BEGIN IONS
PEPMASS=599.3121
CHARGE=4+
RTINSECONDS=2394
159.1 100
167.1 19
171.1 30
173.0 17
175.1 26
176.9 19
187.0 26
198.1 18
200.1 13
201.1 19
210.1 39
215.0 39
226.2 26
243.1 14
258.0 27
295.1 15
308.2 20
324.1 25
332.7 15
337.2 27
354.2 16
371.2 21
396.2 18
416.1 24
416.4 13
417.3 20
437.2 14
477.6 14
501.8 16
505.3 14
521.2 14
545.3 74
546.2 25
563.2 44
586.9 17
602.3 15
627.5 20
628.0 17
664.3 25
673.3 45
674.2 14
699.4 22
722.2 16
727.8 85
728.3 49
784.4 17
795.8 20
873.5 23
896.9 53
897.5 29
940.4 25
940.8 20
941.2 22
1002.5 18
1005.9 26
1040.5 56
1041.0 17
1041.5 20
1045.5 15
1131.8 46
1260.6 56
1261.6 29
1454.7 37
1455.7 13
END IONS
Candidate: KSVAESPQLH(cam)EEESLKEQLR - 80%; or KSVAESPQLHE(cam)EESLKEQLR - 5%; or none of these - 15%
The site of the modification is ambiguous.
Peak annotations, assuming the first: y1 = 175.1, y4 = 545.3, y5 = 673.3, y5++ = 337.2, y7 = 873.5, y7++ = 437.2, y8 = 1002.5, y9 = 1131.8, y10 = 1260.6, y11 = 1454.7, y11++ = 727.8, y12++ = 784.4, y14++ = 896.9, y15++ = 940.8, y15+++ = 627.5, y17++ = 1040.5, b6 = 602.3, b7 = 699.4, b2-H2O = 198.1, b14-H2O++ = 795.8, b18-NH3++ or b18-H2O++ = 1045.5, y4 isotope = 546.2, y5 isotope = 674.2, y10 isotope = 1261.6, y11 isotope = 1455.7

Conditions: The peptides result from digestion with trypsin. These are HCD spectra. Fragment tolerance: 0.5 m/z.